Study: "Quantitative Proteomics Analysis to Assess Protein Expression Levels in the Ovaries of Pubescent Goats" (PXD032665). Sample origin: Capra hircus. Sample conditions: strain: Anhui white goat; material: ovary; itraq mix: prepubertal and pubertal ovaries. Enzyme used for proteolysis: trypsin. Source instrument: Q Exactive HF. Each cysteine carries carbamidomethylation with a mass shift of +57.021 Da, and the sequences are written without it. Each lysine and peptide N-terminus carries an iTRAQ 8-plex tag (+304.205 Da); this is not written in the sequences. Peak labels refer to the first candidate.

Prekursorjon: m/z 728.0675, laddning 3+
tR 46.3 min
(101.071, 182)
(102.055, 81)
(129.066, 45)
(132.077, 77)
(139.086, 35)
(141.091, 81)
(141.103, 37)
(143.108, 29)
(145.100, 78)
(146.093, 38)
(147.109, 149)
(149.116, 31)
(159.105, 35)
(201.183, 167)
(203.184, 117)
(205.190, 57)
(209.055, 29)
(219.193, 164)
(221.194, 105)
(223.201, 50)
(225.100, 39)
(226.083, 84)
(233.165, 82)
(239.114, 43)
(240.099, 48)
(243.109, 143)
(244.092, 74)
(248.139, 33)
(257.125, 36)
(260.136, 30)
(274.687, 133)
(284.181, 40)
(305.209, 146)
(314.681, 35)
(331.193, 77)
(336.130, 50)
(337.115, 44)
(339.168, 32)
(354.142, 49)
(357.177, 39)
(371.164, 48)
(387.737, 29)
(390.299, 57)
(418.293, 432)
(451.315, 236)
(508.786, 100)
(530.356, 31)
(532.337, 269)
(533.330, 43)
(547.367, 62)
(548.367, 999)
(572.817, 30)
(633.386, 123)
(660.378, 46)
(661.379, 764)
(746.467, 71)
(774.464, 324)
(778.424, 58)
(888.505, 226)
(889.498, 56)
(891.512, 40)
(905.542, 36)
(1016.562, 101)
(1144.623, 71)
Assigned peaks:
immonium Q 101.071
immonium E 102.055
internal NE-H2O 226.083
internal NQ 243.109
internal NE 244.092
internal QQ 257.125
y2(2+) 274.687
cleaved tag 305.209
internal NEI 357.177
internal NQQ 371.164
a1 390.299
b1 418.293
y1 451.315
y2-H2O 530.356
b2 532.337
y2 548.367
a3 633.386
b3 661.379
a4 746.467
b4 774.464
y4 778.424
b5 888.505
y5 891.512
b6 1016.562
b7 1144.623
First choice: INEINQQFLDDPK
Confidence in the match: firm, 99%
Could also be: none in contention
Modified residues: only the fixed ones; Molecular formula: C83[13C]14H156N24[15N]2O30; Calculated monoisotopic mass: 2181.1891 Da; Error: -3.9 ppm; Explained intensity: 67%; Backbone bonds with an ion: 11 of 12; Measured neutral mass: 2181.181 Da; Residues the ladder does not order: none